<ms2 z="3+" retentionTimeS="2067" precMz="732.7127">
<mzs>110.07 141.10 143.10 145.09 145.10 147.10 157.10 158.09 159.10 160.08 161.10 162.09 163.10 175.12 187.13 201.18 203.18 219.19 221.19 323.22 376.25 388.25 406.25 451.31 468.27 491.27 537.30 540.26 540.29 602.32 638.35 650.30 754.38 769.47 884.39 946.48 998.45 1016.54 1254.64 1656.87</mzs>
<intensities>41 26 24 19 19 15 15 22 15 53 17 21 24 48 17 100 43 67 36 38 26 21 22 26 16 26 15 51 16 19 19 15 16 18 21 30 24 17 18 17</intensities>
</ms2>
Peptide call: [iTRAQ8plex]-TMTQK[iTRAQ8plex]DVEDMFSR (90%)
Calculated mass: 2195.1176 Da
Precursor mass error: -0.6 ppm
Intensity explained: 16%
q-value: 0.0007
Assignments:
175.12	y1
540.26	y4
537.30	b2
638.35	b3
1656.87	b9
158.09	y1-NH3

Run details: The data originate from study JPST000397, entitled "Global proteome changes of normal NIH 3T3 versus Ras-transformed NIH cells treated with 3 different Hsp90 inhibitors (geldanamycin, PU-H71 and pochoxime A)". Sample from Mus musculus. Conditions of this sample: material: cultured fibroblast cells; time: 24 h treatment; medium: DMEM with 10% fetal bovine serum; mixed in run: normal NIH-3T3 and Ras-transformed NIH-3T3 cells treated with vehicle (DMSO), geldanamycin, PU-H71 or pochoxime A. The digestion used trypsin. The measurements were made on TripleTOF 5600.